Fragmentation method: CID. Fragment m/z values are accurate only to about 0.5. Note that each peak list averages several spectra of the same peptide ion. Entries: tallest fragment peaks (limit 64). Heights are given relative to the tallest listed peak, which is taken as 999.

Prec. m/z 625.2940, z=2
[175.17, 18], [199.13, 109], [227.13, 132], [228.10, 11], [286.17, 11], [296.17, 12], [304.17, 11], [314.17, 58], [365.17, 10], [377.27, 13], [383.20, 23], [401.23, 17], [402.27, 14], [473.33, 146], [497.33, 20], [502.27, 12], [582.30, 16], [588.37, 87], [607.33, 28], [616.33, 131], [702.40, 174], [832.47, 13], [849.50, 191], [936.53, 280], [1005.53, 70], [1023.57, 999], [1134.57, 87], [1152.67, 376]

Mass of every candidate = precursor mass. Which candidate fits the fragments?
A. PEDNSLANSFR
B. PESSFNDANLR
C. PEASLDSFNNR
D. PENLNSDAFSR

Final answer: B, PESSFNDANLR.

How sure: 0.99
Fragment assignments:
175.17	y1
199.13	a2
227.13	b2
286.17	a3
296.17	b3-18
314.17	b3
383.20	b4-18
401.23	b4
473.33	y4
588.37	y5
616.33	p-18(2+)
702.40	y6
832.47	y7-17
849.50	y7
936.53	y8
1005.53	y9-18
1023.57	y9
1134.57	y10-18
1152.67	y10